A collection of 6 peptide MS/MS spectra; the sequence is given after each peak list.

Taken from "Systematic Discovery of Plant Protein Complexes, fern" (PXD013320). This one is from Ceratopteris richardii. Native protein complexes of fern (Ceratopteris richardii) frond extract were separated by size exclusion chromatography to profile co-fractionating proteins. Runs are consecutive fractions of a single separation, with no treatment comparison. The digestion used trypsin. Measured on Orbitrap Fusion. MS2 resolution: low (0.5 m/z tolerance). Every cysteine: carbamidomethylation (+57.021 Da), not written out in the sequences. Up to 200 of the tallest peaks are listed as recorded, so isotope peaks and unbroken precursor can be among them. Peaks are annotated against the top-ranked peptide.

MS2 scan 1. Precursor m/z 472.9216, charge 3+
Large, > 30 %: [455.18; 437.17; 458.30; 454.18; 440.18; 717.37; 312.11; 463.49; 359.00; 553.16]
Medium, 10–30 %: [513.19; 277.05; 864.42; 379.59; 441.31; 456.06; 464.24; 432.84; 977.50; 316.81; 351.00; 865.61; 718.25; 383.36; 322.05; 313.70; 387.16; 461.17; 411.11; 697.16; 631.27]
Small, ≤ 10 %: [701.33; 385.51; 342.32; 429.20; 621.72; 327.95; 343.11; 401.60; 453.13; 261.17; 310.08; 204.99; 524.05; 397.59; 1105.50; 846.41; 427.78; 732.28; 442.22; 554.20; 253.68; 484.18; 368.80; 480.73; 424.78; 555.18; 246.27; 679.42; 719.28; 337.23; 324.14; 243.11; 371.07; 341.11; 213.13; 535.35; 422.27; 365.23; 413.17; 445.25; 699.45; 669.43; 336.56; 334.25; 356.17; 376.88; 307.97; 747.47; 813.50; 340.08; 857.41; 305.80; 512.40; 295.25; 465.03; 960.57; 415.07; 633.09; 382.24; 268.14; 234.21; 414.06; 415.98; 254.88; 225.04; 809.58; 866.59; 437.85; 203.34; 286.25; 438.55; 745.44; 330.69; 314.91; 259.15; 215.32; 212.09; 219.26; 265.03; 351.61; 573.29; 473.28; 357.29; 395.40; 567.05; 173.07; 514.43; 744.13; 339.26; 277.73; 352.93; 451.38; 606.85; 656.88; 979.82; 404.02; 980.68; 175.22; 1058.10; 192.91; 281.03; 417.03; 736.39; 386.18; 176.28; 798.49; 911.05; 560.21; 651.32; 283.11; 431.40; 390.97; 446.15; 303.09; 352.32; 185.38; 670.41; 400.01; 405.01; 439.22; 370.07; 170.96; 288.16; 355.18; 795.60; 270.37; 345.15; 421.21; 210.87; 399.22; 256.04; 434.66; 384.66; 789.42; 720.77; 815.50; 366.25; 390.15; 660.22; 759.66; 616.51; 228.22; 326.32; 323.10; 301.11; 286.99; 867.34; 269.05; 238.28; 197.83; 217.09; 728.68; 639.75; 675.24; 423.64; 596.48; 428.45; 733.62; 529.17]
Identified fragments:
m/z 277.05: y4²⁺
m/z 312.11: y2
m/z 359.00: b6²⁺
m/z 379.59: y6²⁺
m/z 383.36: y9³⁺
m/z 399.22: b3
m/z 432.84: b7²⁺
m/z 440.18: y3
m/z 453.13: y7²⁺
m/z 513.19: b4
m/z 553.16: y4 or b9²⁺
m/z 621.72: b10²⁺ or y10-H2O²⁺
m/z 631.27: y10²⁺
m/z 717.37: b6
m/z 718.25: b6 13C
m/z 864.42: b7
m/z 865.61: b7 13C
m/z 977.50: b8
m/z 1105.50: b9
Peptide candidates: {"RLENFGFIQHR": 0.99}
Mass error: +0.5 ppm; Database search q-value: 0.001; Precursor neutral mass: 1415.743 Da

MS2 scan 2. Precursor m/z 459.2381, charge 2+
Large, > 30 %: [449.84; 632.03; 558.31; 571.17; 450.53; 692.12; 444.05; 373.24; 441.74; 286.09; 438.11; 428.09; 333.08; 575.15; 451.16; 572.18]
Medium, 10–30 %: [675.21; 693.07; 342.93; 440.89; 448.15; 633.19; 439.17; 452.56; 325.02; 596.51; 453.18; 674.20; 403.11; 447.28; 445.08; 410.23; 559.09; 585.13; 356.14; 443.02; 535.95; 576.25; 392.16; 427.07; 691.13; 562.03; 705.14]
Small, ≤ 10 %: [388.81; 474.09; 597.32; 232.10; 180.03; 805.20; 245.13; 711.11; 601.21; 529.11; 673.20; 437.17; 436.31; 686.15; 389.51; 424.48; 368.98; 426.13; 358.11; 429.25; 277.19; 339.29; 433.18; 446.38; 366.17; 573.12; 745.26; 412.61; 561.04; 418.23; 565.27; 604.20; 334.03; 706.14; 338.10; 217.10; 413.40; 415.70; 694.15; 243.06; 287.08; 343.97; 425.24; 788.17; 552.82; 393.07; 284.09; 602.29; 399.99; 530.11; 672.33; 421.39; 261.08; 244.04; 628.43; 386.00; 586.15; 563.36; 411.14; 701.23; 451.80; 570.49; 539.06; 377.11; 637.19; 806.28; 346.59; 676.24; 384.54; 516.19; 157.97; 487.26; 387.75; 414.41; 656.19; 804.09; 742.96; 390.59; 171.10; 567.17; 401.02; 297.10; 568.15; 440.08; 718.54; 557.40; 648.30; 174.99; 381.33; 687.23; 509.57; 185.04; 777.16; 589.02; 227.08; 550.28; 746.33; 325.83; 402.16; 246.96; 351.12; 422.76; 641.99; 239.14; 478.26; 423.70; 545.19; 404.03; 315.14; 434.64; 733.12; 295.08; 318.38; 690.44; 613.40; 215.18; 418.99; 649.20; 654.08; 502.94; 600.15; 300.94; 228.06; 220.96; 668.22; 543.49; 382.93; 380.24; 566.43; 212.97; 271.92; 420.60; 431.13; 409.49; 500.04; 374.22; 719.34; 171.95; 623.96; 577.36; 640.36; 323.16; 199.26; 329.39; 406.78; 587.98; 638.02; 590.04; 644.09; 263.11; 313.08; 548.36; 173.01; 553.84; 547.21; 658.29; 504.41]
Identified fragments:
m/z 174.99: y1
m/z 232.10: y2
m/z 286.09: b3
m/z 325.02: b4-H2O
m/z 333.08: y3
m/z 342.93: b4
m/z 373.24: y7²⁺
m/z 438.11: b5-H2O
m/z 449.84: precursor-H2O²⁺
m/z 575.15: y5
m/z 576.25: y5 13C
m/z 585.13: b6
m/z 586.15: b6 13C
m/z 632.03: y6
m/z 633.19: y6 13C
m/z 686.15: b7
m/z 687.23: b7 13C
Peptide candidates: {"GDLGIETGR": 0.98}
Mass error: +0.3 ppm; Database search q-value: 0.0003; Precursor neutral mass: 916.462 Da

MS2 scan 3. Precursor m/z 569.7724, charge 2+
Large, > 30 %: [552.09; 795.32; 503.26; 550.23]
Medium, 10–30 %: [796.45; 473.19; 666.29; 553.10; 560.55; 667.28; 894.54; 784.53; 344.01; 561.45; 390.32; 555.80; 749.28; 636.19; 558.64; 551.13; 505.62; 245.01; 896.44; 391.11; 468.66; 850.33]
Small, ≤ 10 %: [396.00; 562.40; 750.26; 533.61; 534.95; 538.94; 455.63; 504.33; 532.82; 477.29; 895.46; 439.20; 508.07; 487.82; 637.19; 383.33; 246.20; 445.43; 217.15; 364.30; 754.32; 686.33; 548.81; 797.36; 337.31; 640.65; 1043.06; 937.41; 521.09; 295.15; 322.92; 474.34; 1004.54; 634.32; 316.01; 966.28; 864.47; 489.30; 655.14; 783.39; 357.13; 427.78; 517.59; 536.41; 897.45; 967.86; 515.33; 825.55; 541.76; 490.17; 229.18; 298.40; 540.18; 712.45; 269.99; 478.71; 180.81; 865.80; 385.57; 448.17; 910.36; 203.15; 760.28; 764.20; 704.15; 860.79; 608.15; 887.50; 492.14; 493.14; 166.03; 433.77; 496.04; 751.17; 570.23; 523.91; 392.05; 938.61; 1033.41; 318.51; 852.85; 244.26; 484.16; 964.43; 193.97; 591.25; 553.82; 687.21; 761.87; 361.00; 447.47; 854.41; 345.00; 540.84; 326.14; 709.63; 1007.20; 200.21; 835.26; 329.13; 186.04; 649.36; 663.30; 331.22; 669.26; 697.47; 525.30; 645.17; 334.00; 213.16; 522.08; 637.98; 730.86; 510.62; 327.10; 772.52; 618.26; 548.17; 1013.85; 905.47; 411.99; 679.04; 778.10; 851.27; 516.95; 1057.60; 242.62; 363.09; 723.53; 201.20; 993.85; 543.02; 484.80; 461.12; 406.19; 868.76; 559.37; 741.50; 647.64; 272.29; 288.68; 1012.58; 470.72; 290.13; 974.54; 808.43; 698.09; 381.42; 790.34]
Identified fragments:
m/z 245.01: b2
m/z 316.01: a3
m/z 344.01: b3
m/z 473.19: b4
m/z 474.34: b4 13C
m/z 503.26: y4
m/z 504.33: y4 13C
m/z 560.55: precursor-H2O²⁺
m/z 636.19: b5
m/z 637.19: b5 13C
m/z 666.29: y5
m/z 749.28: b6
m/z 750.26: b6 13C
m/z 795.32: y6
m/z 850.33: b7
m/z 851.27: b7 13C
m/z 894.54: y7
m/z 895.46: y7 13C
Peptide candidates: {"DEVEYLTNR": 0.99}
Mass error: +0.0 ppm; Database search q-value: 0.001; Precursor neutral mass: 1137.530 Da

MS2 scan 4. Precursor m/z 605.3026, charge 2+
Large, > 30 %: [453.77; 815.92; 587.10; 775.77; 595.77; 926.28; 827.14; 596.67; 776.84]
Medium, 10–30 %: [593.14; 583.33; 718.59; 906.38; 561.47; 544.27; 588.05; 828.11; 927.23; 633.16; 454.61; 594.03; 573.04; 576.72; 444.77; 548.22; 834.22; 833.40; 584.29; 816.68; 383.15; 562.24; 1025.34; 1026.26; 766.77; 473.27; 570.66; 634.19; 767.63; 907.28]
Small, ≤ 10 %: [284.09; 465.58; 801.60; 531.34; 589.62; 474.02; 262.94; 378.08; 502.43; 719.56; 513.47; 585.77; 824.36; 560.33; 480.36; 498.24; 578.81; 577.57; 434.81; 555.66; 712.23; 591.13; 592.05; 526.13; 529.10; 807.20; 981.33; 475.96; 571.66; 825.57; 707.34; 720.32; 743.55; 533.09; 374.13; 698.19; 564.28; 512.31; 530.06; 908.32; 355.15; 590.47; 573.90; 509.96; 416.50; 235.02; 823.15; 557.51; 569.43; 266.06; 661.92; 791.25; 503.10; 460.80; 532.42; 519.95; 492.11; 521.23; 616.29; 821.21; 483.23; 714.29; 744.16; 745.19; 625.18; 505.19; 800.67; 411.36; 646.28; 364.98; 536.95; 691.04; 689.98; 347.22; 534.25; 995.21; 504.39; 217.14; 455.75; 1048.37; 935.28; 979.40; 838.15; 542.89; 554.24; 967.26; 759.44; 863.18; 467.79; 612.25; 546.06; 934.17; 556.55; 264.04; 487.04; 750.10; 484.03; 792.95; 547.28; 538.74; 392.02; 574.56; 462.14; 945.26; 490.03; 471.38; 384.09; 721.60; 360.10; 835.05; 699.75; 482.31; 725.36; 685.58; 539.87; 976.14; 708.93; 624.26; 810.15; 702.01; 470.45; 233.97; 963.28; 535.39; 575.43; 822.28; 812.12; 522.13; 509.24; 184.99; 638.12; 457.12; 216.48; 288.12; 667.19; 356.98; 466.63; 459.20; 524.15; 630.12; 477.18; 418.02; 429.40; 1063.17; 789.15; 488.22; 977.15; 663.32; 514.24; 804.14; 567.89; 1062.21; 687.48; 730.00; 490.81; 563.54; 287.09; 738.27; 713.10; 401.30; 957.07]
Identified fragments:
m/z 284.09: b3
m/z 347.22: y3
m/z 383.15: b4
m/z 384.09: b4 13C
m/z 498.24: b5
m/z 827.14: y7
m/z 828.11: y7 13C
m/z 926.28: y8
m/z 927.23: y8 13C
m/z 1025.34: y9
Peptide candidates: {"SPVVDSYDLSK": 0.90}
Mass error: -1.5 ppm; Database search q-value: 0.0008; Precursor neutral mass: 1208.591 Da

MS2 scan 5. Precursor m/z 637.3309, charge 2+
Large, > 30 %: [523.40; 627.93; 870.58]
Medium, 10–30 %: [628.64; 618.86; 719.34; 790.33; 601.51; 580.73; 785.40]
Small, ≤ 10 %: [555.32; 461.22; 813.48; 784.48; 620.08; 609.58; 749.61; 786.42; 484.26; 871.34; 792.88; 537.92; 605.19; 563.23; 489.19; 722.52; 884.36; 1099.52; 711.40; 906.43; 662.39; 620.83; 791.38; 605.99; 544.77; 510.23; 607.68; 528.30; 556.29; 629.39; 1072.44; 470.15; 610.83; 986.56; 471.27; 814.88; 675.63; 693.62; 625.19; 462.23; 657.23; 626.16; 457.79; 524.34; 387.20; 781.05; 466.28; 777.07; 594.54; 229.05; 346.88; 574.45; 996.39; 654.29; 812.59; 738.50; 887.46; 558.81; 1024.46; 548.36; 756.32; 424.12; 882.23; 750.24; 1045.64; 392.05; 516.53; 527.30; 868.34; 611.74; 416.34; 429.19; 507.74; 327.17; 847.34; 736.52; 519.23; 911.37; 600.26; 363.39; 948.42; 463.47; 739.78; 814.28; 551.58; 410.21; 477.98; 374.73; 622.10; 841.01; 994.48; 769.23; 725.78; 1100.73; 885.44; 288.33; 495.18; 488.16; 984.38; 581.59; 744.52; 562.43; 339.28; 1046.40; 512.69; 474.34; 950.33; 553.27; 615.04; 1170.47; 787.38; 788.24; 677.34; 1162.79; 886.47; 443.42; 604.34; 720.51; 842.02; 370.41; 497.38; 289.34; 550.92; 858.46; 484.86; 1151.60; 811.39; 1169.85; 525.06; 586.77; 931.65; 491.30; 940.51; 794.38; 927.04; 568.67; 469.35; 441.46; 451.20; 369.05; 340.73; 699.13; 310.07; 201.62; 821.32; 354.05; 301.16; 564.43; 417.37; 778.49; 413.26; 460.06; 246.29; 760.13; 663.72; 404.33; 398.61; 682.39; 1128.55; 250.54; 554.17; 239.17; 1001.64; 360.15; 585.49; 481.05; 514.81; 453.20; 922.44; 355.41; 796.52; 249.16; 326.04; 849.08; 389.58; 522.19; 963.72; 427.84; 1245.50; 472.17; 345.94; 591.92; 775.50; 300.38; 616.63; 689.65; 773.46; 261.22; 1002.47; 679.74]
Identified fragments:
m/z 229.05: b2
m/z 466.28: b5-H2O
m/z 484.26: b5
m/z 523.40: y10²⁺
m/z 555.32: b6
m/z 556.29: b6 13C
m/z 563.23: y4
m/z 627.93: precursor-H2O²⁺
m/z 662.39: y5
m/z 711.40: b8
m/z 719.34: y6
m/z 720.51: y6 13C
m/z 790.33: y7
m/z 791.38: y7 13C
m/z 986.56: b10
m/z 1045.64: y10
m/z 1099.52: b11
Peptide candidates: {"DLPSAAGVM[Oxidation]QIR": 0.99}
Mass error: -1.9 ppm; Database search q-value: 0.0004; Precursor neutral mass: 1272.647 Da

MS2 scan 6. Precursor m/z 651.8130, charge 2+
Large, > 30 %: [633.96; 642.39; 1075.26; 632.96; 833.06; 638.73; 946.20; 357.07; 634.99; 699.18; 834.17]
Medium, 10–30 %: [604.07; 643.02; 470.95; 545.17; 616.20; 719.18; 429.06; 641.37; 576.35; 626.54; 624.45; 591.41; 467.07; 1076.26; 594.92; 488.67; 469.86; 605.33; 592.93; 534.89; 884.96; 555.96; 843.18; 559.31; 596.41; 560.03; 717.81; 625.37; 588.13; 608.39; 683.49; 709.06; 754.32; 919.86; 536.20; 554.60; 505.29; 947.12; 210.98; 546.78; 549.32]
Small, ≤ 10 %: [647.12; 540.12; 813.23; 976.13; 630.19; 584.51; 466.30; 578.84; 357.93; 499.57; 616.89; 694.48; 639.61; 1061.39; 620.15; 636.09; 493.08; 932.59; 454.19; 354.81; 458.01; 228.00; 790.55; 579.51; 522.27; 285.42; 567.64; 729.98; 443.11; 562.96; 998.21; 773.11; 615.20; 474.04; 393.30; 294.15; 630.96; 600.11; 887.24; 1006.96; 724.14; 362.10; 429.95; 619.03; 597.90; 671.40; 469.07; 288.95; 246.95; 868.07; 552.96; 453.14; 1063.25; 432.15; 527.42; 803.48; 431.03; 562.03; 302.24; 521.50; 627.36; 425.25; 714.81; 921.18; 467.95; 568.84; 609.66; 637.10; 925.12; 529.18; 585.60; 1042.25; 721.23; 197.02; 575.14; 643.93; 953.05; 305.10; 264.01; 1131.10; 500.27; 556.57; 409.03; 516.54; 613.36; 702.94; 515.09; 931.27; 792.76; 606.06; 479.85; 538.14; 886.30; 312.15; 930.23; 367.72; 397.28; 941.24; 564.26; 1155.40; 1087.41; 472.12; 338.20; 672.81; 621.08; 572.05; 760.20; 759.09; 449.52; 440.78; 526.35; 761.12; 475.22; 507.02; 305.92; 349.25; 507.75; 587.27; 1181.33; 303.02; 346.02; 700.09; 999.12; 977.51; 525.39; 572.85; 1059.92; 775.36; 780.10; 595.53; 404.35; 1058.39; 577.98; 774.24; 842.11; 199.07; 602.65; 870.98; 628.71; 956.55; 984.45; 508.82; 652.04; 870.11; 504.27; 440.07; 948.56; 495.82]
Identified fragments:
m/z 210.98: b2-NH3
m/z 228.00: b2
m/z 357.07: b3
m/z 357.93: b3 13C
m/z 507.02: y5
m/z 604.07: y6
m/z 642.39: precursor-H2O²⁺
m/z 699.18: b6
m/z 700.09: b6 13C
m/z 719.18: y7
m/z 833.06: y8
m/z 946.20: y9
m/z 947.12: y9 13C
m/z 998.21: b9
m/z 999.12: b9 13C
m/z 1075.26: y10
m/z 1076.26: y10 13C
Peptide candidates: {"INELNDPSDGTK": 0.99}
Mass error: +1.2 ppm; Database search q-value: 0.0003; Precursor neutral mass: 1301.611 Da